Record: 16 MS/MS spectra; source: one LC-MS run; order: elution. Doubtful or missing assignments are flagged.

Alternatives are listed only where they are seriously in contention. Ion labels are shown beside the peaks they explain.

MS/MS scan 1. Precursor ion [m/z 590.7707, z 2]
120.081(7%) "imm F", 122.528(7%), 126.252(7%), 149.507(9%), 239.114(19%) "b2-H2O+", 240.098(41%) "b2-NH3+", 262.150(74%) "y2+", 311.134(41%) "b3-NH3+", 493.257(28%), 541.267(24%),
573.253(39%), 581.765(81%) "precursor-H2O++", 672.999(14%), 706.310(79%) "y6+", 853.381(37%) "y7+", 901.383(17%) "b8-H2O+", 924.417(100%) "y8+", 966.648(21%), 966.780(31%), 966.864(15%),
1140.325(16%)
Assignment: QQAFNSQDSR
P(correct): 0.90
Modifications: none
Formula: C47H73N17O19
Backbone bonds with an ion: 4 of 9
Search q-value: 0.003
Source protein: Trichohyalin-plectin-homology domain-containing protein (SS50377_12923, V6LTF1)
Measured neutral mass: 1179.527 Da

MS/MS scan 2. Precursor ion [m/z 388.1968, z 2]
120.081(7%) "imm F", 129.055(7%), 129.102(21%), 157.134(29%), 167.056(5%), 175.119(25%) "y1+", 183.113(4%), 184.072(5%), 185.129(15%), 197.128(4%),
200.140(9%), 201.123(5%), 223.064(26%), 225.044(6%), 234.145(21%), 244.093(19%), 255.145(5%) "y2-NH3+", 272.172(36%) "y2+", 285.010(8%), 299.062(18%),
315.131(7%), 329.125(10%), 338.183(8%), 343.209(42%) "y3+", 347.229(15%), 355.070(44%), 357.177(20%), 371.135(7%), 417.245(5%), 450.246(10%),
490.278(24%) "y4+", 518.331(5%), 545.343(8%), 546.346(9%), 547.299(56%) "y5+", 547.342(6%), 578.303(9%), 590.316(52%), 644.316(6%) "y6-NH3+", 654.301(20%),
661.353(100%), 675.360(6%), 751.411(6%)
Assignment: NNGFAPR
P(correct): 0.99
Modifications: none
Formula: C33H50N12O10
Backbone bonds with an ion: 5 of 6
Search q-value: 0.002
Source protein: Ubiquitin protein (SS50377_10959, V6LWB5)
Measured neutral mass: 774.379 Da

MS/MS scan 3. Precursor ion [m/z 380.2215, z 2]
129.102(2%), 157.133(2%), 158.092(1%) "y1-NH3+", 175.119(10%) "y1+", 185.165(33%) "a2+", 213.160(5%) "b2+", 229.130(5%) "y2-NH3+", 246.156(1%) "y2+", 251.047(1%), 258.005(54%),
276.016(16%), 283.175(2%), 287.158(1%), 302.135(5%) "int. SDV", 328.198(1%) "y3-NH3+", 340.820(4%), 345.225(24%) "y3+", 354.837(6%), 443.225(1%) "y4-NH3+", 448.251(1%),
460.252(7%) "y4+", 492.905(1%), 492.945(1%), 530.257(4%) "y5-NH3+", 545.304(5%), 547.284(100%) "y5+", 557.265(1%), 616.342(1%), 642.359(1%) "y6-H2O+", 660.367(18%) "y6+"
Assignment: VISDVAR
P(correct): 0.99
Modifications: none
Formula: C32H58N10O11
Backbone bonds with an ion: 6 of 6
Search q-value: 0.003
Source protein: Ankyrin repeat-containing protein (SS50377_26892, V6M2D8)
Measured neutral mass: 758.428 Da

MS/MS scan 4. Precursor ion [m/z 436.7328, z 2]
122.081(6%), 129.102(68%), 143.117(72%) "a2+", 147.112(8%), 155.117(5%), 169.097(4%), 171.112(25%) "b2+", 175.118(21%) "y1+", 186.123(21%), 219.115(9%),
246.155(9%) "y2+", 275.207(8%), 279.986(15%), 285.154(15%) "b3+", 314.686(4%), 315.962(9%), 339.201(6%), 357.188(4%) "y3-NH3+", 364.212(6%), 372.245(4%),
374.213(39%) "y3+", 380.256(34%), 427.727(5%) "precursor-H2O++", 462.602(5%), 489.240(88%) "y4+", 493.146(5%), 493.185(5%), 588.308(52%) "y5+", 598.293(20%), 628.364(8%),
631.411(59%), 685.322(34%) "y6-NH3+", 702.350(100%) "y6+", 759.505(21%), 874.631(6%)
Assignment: GLNVDQAR
P(correct): 0.98
Modifications: none
Formula: C35H61N13O13
Backbone bonds with an ion: 6 of 7
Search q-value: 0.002
Source protein: non-specific serine/threonine protein kinase (SS50377_15890, V6LIC0)
Measured neutral mass: 871.451 Da

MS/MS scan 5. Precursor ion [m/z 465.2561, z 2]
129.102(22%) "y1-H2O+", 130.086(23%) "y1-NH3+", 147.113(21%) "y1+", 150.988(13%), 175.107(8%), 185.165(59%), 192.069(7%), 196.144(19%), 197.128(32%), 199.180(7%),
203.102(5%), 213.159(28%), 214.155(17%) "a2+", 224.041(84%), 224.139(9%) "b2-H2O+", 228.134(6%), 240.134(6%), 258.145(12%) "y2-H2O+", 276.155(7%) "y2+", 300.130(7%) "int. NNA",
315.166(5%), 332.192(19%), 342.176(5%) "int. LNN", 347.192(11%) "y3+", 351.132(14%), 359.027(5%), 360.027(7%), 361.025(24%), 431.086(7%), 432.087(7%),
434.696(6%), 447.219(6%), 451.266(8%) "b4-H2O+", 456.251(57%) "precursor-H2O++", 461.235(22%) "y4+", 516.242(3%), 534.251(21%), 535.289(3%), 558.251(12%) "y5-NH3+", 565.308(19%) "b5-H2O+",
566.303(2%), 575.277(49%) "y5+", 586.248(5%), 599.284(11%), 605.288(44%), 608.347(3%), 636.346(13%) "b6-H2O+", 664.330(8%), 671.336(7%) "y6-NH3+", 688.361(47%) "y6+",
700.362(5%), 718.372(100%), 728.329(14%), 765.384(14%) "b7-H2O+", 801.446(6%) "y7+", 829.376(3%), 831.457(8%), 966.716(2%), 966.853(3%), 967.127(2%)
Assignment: QLLNNAEK
P(correct): 0.99
Modifications: none
Formula: C39H68N12O14
Backbone bonds with an ion: 7 of 7
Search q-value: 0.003
Source protein: Nucleolar GTPase (SS50377_11016, V6M5Z4)
Measured neutral mass: 928.498 Da

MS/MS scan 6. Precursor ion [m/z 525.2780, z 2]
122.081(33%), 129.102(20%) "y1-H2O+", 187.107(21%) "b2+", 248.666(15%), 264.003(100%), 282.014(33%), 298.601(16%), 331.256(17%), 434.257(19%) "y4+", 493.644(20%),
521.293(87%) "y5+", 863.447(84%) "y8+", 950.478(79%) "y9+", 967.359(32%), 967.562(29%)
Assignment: VSDNISSTVK
P(correct): 0.90
Modifications: none
Formula: C43H76N12O18
Backbone bonds with an ion: 4 of 9
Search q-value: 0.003
Source protein: Protein of centriole 5 (SS50377_14100, V6LQX6)
Measured neutral mass: 1048.541 Da

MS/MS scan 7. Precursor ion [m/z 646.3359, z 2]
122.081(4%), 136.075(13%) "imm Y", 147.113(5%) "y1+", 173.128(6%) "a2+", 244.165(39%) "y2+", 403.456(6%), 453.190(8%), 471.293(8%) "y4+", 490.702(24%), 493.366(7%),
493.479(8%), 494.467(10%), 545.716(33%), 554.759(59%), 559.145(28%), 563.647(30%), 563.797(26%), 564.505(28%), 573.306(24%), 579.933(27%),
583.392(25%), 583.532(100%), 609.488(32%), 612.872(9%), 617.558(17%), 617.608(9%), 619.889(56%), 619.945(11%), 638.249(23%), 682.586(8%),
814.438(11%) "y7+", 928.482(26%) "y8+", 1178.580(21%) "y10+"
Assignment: LSYNNTQNIPK
P(correct): 0.95
Modifications: none
Formula: C56H90N16O19
Backbone bonds with an ion: 6 of 10
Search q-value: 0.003
Source protein: 5'-nucleotidase (SS50377_16775, V6LJ65)
Measured neutral mass: 1290.657 Da

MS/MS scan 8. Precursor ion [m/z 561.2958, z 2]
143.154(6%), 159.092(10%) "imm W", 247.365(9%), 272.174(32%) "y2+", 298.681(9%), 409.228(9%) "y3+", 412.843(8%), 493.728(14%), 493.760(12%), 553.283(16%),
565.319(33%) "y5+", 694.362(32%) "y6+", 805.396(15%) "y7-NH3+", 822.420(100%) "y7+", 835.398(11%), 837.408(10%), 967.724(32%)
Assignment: WLQEGVHPR
P(correct): 0.98
Modifications: none
Formula: C51H76N16O13
Backbone bonds with an ion: 5 of 8
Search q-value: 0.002
Source protein: TCP-1 chaperonin subunit zeta (SS50377_10827, V6LZ13)
Measured neutral mass: 1120.577 Da

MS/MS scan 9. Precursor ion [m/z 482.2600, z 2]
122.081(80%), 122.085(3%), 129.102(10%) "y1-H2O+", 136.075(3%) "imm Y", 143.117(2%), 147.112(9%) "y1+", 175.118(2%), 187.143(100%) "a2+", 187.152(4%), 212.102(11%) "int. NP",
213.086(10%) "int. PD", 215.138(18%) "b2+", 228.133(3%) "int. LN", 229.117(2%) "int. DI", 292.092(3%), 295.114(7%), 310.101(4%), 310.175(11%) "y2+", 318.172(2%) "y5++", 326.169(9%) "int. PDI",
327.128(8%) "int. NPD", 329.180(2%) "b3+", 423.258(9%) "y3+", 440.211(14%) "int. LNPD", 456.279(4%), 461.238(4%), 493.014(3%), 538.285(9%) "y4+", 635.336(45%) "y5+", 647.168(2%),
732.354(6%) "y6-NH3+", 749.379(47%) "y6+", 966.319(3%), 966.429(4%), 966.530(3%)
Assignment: TLNPDIYK
P(correct): 0.98
Modifications: none
Formula: C44H70N10O14
Backbone bonds with an ion: 6 of 7
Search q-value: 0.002
Source protein: Chaperone protein DnaJ (SS50377_12093, V6LST3)
Measured neutral mass: 962.505 Da

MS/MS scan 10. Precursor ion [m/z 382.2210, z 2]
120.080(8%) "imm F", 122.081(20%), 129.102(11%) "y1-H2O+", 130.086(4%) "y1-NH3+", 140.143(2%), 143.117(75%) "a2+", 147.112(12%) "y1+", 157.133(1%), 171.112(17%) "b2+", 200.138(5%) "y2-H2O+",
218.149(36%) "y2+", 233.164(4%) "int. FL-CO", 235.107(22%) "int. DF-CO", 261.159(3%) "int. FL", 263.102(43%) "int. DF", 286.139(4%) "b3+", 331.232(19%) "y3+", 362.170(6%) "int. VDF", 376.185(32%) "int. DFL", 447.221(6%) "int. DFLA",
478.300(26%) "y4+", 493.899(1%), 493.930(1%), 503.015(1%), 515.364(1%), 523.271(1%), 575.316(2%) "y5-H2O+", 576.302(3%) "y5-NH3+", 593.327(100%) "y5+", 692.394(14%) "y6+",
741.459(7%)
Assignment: AVDFLAK
P(correct): 0.98
Modifications: none
Formula: C36H58N8O10
Backbone bonds with an ion: 6 of 6
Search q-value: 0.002
Source protein: RuvB-like helicase (SS50377_11704, V6M489)
Measured neutral mass: 762.427 Da

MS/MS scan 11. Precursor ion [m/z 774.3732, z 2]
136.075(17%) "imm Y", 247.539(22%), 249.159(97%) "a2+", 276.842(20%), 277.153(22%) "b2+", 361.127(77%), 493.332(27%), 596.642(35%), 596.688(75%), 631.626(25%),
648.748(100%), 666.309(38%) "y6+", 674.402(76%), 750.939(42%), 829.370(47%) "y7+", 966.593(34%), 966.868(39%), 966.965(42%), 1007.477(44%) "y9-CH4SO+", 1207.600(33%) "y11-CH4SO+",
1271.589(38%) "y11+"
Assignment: IYSLNQYGLDSM[+15.9949]K
P(correct): 0.80
Measured neutral mass: 1546.732 Da

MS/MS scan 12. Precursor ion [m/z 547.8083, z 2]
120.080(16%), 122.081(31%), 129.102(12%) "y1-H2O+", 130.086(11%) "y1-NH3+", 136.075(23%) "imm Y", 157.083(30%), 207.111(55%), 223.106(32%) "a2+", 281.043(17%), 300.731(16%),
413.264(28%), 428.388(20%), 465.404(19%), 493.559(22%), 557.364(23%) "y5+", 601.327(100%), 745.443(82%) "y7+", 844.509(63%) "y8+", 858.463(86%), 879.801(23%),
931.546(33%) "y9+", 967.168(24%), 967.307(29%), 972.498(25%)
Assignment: YSVSTPSILK
P(correct): 0.90
Modifications: none
Formula: C50H83N11O16
Backbone bonds with an ion: 4 of 9
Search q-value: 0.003
Source protein: Uncharacterized protein (SS50377_15040, V6LMT1)
Measured neutral mass: 1093.602 Da

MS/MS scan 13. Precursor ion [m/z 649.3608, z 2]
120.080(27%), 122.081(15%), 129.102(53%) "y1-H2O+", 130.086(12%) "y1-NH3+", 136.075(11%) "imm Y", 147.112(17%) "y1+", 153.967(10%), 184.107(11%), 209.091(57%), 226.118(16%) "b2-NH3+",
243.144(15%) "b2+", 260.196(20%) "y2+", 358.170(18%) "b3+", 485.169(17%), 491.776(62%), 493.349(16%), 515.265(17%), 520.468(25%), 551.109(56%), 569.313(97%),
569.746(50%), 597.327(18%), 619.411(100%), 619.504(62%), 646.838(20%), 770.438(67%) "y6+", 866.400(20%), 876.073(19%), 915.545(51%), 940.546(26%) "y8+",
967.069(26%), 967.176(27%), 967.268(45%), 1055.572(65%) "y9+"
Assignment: NKDAVYYAIIK
P(correct): 0.95
Modifications: none
Formula: C61H96N14O17
Backbone bonds with an ion: 5 of 10
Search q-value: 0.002
Source protein: Malate dehydrogenase (SS50377_19181, K7R1I6)
Measured neutral mass: 1296.707 Da

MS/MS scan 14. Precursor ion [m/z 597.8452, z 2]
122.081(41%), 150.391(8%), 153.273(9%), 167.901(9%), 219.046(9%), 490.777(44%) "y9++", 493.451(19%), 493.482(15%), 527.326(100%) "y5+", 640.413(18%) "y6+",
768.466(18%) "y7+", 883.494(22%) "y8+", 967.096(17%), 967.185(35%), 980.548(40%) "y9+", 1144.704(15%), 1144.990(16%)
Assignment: ITPDQLPALAR
P(correct): 0.99
Modifications: none
Formula: C53H91N15O16
Backbone bonds with an ion: 5 of 10
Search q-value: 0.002
Source protein: F-box/LRR-repeat protein 15/At3g58940/PEG3-like LRR domain-containing protein (SS50377_11887, V6LTQ8)
Measured neutral mass: 1193.676 Da

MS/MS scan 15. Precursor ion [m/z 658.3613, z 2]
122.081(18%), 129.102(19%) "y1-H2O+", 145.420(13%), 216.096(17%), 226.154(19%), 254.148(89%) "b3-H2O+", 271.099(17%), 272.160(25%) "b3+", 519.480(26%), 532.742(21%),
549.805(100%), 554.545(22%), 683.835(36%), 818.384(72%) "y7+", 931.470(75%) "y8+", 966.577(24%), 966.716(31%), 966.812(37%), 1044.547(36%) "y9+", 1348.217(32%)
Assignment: GTILLENAEDLK
P(correct): 0.80
Measured neutral mass: 1314.708 Da

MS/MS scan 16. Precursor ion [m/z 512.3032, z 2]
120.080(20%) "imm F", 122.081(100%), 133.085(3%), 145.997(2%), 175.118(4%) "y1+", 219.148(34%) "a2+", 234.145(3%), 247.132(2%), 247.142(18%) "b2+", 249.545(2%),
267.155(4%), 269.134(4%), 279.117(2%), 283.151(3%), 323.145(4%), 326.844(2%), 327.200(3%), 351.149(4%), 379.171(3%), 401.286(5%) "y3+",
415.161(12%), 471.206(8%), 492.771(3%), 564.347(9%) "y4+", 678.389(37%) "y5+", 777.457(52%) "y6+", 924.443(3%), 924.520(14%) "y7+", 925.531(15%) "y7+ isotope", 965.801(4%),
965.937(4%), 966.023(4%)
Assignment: VFVNYLLR
P(correct): 0.98
Modifications: none
Formula: C50H78N12O11
Backbone bonds with an ion: 6 of 7
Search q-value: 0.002
Source protein: Basal body protein (SS50377_13055, V6LQF6)
Measured neutral mass: 1022.592 Da

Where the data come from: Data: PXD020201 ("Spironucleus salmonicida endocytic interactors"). Organism: Spironucleus salmonicida. Proteolytic enzyme: trypsin. Data were collected on Orbitrap Fusion Lumos.